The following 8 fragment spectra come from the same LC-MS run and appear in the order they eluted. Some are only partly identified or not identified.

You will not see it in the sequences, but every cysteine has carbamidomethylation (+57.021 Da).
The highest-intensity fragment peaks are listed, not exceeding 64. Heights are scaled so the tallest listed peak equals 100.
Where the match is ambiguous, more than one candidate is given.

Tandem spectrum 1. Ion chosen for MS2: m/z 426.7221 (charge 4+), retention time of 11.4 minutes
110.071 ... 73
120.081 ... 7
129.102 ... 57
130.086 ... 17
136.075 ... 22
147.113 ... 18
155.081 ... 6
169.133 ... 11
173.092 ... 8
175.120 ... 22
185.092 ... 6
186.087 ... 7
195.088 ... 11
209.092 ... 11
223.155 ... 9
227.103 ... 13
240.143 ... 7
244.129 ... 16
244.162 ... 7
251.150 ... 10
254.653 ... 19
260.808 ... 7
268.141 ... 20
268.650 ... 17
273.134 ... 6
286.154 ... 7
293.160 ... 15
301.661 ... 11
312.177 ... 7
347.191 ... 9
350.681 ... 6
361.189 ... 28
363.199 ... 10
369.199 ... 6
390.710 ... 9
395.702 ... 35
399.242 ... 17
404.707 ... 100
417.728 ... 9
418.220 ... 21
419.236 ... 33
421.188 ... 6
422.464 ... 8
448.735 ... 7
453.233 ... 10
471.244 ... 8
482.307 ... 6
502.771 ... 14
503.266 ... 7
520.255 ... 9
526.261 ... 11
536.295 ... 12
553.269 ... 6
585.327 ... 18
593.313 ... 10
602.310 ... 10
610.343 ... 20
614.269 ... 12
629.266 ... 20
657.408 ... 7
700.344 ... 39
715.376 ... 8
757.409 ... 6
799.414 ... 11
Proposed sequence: RELHGQSPVVT(-18.01)PCNK, very likely, 85%
Bond coverage: 10 of 14; Order not shown by the fragments: R1-E2, V10-P12, C13-N14
Peak identities: y_1 +K = 147.113, y_3 +CN = 421.188, y_6 +VT(-18.01)P = 700.344, y_6^2 = 350.681, y_7 +V = 799.414, y_8^2 +P = 448.735, b_2 +RE = 286.154, b_3 +L = 399.242, b_4 +H = 536.295, b_4^2 = 268.650, b_5 +G = 593.313, b_6^2 +Q = 361.189, b_7^2 +S = 404.707, b_8^2 +P = 453.233, b_9^2 +V = 502.771, y_1-18 = 129.102, y_1-17 = 130.086, y_2-17 = 244.129, b_2-18 = 268.141, b_7-18^2 = 395.702, p-17^4 = 422.464, SP internal = 185.092, GQ internal = 186.087, HG internal = 195.088, LH-28 internal = 223.155, LH internal = 251.150, immonium H = 110.071

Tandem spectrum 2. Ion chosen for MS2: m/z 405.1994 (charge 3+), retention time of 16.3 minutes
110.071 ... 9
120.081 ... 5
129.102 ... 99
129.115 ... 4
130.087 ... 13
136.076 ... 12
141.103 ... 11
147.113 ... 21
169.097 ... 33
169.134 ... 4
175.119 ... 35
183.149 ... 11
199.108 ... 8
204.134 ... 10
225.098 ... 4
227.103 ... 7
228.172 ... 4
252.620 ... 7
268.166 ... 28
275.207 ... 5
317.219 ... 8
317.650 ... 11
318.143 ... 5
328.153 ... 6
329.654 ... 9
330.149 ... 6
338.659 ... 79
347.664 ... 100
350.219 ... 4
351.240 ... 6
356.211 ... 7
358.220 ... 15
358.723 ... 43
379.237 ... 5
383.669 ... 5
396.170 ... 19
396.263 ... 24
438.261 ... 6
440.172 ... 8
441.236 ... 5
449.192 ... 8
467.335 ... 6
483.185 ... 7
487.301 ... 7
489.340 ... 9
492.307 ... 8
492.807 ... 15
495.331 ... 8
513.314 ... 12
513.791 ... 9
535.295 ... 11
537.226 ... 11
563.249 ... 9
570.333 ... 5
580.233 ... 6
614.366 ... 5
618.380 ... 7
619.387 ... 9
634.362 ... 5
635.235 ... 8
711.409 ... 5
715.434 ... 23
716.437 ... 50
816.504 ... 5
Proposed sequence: SHHSMVSMLGK, very likely, 90%
Bond coverage: 8 of 10; Order not shown by the fragments: S1-H2, H3-S4
Peak identities: y_1 +K = 147.113, y_2 +G = 204.134, y_3 +L = 317.219, y_5 +SM = 535.295, y_6 +V = 634.362, b_2 +SH = 225.098, b_4 +HS = 449.192, b_5 +M = 580.233, b_7^2 +VS = 383.669, y_1-18 = 129.102, y_1-17 = 130.087, immonium H = 110.071

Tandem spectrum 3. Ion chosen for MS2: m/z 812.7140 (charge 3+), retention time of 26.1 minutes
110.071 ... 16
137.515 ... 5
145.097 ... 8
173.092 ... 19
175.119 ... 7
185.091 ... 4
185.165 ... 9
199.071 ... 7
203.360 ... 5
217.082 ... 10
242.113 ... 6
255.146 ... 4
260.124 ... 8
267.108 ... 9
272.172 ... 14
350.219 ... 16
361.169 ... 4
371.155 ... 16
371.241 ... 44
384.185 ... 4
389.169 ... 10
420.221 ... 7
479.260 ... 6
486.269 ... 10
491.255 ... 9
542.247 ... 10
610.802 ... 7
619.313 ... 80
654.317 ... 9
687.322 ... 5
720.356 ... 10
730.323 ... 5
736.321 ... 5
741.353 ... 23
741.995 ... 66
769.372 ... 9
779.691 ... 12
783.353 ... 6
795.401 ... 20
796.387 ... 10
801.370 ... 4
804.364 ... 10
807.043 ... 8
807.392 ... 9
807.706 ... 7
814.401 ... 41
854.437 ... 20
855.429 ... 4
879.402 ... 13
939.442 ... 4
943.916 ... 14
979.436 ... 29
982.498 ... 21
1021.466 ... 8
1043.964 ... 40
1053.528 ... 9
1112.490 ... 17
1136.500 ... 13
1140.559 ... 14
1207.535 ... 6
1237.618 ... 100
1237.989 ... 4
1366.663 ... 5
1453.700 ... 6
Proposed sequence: VLHEAEGHIVTCETNTGEVYR + a sodium ion in place of a proton (+21.982 Da) (site open), toss-up, 40%
Peak identities: y_1 +R = 175.119, y_8 = 939.442, y_15^2 = 879.402, y_16^2 +E = 943.916, y_17^2 +A = 979.436, y_18^2 +E = 1043.964, y_19^2 +H = 1112.490, y_19^3 = 741.995, y_20^3 +L = 779.691, b_3 +VLH = 350.219, b_4 +E = 479.260, y_3-17 = 420.221, a_2 = 185.165, p-17^3 = 807.043, immonium H = 110.071

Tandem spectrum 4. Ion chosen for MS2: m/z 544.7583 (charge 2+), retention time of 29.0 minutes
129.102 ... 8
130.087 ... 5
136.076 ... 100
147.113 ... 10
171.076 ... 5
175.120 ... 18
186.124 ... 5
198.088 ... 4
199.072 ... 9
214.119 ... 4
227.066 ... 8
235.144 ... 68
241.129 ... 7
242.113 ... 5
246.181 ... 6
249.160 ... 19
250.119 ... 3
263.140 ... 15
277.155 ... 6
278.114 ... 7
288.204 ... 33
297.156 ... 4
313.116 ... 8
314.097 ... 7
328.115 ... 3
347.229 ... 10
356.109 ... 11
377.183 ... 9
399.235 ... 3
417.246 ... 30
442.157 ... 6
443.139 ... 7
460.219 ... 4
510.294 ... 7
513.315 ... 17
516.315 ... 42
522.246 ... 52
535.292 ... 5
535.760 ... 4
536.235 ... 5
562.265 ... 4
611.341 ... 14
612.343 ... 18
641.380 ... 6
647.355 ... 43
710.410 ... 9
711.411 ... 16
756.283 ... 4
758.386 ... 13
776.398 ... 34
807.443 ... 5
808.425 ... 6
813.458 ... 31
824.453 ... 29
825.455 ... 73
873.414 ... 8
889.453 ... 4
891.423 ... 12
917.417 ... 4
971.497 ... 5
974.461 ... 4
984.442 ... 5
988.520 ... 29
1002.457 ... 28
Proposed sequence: NT(-18.01)DEMVELR, likely, 70% or NTD(-18.01)EMVELR, long shot, 15% or NTDE(-18.01)MVELR, long shot, 5%
Peak identities for the leading candidate: y_1 +R = 175.120, y_2 +L = 288.204, y_3 +E = 417.246, y_4 +V = 516.315, y_5 +M = 647.355, y_6 +E = 776.398, y_7 +D = 891.423, y_8 +T(-18.01) = 974.461, b_2 +NT(-18.01) = 198.088, b_3 +D = 313.116, b_4 +E = 442.157, y_3-18 = 399.235, y_6-18 = 758.386, y_7-18 = 873.414, T(-18.01)DE internal = 328.115

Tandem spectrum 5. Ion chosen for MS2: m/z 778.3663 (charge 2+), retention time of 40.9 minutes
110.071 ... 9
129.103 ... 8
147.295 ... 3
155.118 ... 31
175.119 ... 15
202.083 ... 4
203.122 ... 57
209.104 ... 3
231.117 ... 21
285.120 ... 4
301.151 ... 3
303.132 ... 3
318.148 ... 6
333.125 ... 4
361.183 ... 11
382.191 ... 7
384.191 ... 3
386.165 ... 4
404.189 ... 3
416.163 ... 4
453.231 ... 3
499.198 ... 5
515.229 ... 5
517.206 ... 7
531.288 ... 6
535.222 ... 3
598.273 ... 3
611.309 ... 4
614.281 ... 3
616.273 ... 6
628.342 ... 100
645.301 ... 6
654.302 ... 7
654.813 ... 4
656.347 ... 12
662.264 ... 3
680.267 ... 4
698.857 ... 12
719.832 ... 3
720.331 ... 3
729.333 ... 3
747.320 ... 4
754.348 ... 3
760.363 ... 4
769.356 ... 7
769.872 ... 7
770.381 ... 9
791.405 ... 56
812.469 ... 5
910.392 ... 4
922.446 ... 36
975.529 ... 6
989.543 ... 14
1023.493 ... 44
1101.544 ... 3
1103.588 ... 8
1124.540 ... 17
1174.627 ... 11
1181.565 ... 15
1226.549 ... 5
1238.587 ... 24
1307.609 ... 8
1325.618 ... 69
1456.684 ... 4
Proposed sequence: VMSGGTTMYPGIADR, near certain, 99%
Bond coverage: 11 of 14; Order not shown by the fragments: V1-M2, G11-I12, A13-D14
Peak identities: y_1 +R = 175.119, y_3 +AD = 361.183, y_5 +GI = 531.288, y_6 +P = 628.342, y_7 +Y = 791.405, y_8 +M = 922.446, y_9 +T = 1023.493, y_10 +T = 1124.540, y_11 +G = 1181.565, y_12 +G = 1238.587, y_13 +S = 1325.618, b_2 +VM = 231.117, b_3 +S = 318.148, y_6-17 = 611.309, y_13-18 = 1307.609, y_13-18^2 = 654.302, y_14-18^2 = 719.832, b_6-18 = 515.229, b_7-18 = 616.273, b_8-18 = 747.320, a_2 = 203.122, p-18^2 = 769.356, SGG internal = 202.083, SGGT internal = 303.132, MSGG internal = 333.125, y_14-18^2 isotope = 720.331

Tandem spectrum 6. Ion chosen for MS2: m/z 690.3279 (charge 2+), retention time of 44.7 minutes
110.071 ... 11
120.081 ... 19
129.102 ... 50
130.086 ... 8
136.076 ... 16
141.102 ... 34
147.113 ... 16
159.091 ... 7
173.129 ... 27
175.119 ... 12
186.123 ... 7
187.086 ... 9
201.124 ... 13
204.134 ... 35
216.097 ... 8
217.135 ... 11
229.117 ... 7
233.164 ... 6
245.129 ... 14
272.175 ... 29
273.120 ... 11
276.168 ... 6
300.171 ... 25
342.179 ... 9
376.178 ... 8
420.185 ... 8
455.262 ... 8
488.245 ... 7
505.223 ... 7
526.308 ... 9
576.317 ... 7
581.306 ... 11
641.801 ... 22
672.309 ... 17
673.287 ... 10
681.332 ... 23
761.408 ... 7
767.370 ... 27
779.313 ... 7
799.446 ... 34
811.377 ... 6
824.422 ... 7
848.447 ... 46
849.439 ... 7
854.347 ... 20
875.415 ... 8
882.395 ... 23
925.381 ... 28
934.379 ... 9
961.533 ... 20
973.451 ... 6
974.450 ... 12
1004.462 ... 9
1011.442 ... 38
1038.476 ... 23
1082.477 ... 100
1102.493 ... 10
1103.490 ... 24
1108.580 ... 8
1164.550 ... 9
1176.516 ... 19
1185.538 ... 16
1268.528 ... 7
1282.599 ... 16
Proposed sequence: PPFLAYGEEGDGK, near certain, 99%
Bond coverage: 9 of 12; Order not shown by the fragments: Y6-E8, G10-D11
Peak identities: y_1 +K = 147.113, y_2 +G = 204.134, y_4 +GD = 376.178, y_5 +E = 505.223, y_8 +YGE = 854.347, y_9 +A = 925.381, y_10 +L = 1038.476, y_11 +F = 1185.538, y_12 +P = 1282.599, y_12^2 = 641.801, b_3 +PPF = 342.179, b_4 +L = 455.262, b_5 +A = 526.308, b_8 +YGE = 875.415, b_9 +E = 1004.462, b_11 +GD = 1176.516, y_1-18 = 129.102, y_1-17 = 130.086, y_2-18 = 186.123, y_7-18 = 673.287, p-18^2 = 681.332, immonium F = 120.081, immonium Y = 136.076

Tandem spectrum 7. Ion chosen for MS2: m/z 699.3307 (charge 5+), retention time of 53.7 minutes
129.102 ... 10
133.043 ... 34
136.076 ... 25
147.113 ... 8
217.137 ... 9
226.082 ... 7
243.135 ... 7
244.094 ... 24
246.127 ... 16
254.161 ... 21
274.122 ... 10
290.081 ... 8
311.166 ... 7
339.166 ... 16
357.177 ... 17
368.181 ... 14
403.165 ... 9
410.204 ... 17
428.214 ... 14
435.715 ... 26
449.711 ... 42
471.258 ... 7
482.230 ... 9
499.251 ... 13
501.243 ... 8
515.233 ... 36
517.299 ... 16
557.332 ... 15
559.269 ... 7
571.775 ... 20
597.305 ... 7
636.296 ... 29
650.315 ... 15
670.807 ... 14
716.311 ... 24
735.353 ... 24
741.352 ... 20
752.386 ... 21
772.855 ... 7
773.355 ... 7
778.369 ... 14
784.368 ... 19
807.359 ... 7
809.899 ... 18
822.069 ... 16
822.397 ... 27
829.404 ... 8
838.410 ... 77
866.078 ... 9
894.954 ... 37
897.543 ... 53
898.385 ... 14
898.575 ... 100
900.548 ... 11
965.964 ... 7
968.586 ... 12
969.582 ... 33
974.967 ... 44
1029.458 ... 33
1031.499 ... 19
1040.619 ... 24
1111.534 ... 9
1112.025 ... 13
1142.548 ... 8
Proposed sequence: RPHETGGYMLECLCLGN(+0.98)GKGEWTCKPIAEK, very likely, 85%
Bond coverage: 14 of 29; Order not shown by the fragments: R1-P2, H3-G7, G18-K25, P26-E29
Peak identities: y_1 +K = 147.113, y_5 = 557.332, y_13^2 = 752.386, y_14^2 +N(+0.98) = 809.899, y_15^2 +G = 838.410, y_16^2 +L = 894.954, y_17^2 +C = 974.967, y_17^3 = 650.315, y_19^2 +CL = 1111.534, y_19^3 = 741.352, y_20^3 +E = 784.368, y_21^3 +L = 822.069, b_2 +RP = 254.161, b_7 = 735.353, b_7^2 = 368.181, b_8^2 +Y = 449.711, b_9 +M = 1029.458, b_9^2 = 515.233, b_10 +L = 1142.548, b_10^2 = 571.775, b_11^2 +E = 636.296, b_12^2 +C = 716.311, b_13^2 +L = 772.855, y_1-18 = 129.102, y_15-18^2 = 829.404, y_17-18^2 = 965.964, LE internal = 243.135, CL-28 internal = 246.127, CL internal = 274.122, EC internal = 290.081, LEC internal = 403.165, KGEW internal = 501.243, immonium C(cam) = 133.043, immonium Y = 136.076, b_13^2 isotope = 773.355, y_21^3 isotope = 822.397

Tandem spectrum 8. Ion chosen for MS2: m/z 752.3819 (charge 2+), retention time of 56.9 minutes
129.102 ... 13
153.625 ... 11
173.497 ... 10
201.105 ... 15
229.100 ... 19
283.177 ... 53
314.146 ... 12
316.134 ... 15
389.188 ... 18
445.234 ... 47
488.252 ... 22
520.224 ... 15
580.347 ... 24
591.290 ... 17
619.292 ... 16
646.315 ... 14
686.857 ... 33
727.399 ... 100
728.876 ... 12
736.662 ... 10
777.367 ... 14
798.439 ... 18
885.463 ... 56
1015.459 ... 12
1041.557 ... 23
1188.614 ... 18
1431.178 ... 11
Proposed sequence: MPSFGVSAPGKPSLE, near certain, 99%
Bond coverage: 9 of 14; Order not shown by the fragments: P9-K11, P12-E15
Peak identities: y_4 = 445.234, y_7 +PGK = 727.399, y_8 +A = 798.439, y_9 +S = 885.463, y_11 +GV = 1041.557, y_12 +F = 1188.614, y_14^2 +PS = 686.857, b_2 +MP = 229.100, b_3 +S = 316.134, b_5 +FG = 520.224, b_6 +V = 619.292, b_8 +SA = 777.367, a_2 = 201.105, PGK internal = 283.177, PSFGV internal = 488.252, PGKPSL internal = 580.347

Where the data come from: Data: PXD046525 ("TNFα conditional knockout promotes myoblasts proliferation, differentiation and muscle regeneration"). Origin (species): Mus musculus. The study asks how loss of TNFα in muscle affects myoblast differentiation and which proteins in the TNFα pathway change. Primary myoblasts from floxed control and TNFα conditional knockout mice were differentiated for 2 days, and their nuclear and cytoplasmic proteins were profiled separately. Conditions of this sample: material: primary myoblasts; genotype: floxed control (Tnf flox); time: 2 days differentiation; extract: nuclear protein fraction. The protease here was trypsin. Acquisition: HCD on Orbitrap Exploris 480.